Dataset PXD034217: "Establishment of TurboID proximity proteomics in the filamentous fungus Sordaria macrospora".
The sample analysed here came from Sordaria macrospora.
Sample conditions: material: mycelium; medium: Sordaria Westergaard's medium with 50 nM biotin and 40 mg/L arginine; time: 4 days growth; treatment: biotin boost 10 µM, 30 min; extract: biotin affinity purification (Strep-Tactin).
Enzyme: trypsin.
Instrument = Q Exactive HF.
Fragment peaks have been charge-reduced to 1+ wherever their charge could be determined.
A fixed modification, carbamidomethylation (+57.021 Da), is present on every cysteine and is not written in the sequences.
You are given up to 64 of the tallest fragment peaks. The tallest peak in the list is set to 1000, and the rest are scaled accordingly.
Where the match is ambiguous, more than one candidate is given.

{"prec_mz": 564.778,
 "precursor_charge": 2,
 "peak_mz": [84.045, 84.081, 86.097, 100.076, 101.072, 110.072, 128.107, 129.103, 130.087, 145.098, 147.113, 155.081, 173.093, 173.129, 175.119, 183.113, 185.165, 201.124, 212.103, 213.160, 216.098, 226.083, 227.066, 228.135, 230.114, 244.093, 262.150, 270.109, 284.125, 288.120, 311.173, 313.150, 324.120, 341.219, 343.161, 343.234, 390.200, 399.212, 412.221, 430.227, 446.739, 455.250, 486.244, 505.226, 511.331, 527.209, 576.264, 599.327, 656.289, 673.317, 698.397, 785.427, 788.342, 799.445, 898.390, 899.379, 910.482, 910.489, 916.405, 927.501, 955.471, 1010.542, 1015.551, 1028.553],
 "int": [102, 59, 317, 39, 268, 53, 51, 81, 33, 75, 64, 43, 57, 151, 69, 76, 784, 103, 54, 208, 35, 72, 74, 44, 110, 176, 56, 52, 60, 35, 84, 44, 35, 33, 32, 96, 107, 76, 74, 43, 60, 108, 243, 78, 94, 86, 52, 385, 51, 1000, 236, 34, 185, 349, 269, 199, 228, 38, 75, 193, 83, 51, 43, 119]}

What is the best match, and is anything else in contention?
1. LVQDPADNEK: 99%

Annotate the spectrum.
| m/z | ion |
|---|---|
| 147.11 | y1 |
| 390.20 | y3 |
| 505.23 | y4 |
| 576.26 | y5 |
| 673.32 | y6 |
| 788.34 | y7 |
| 916.41 | y8 |
| 213.16 | b2 |
| 341.22 | b3 |
| 129.10 | y1-H2O |
| 130.09 | y1-NH3 |
| 656.29 | y6-NH3 |
| 898.39 | y8-H2O |
| 899.38 | y8-NH3 |
| 185.17 | a2 |
| 216.10 | internal QD-CO |
| 228.14 | internal VQ |
| 244.09 | internal QD |
| 284.13 | internal DPA |
| 343.16 | internal VQD |
| 527.21 | internal PADNE |
| 84.05 | imm E-H2O |
| 84.08 | imm K-NH3 |
| 86.10 | imm L/I |
| 101.07 | imm Q |

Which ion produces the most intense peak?
Peak m/z 673.317 -> y6: the last 6 residues (PADNEK), charge 1+.

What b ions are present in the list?
b2 and b3.

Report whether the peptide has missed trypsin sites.
The peptide contains none.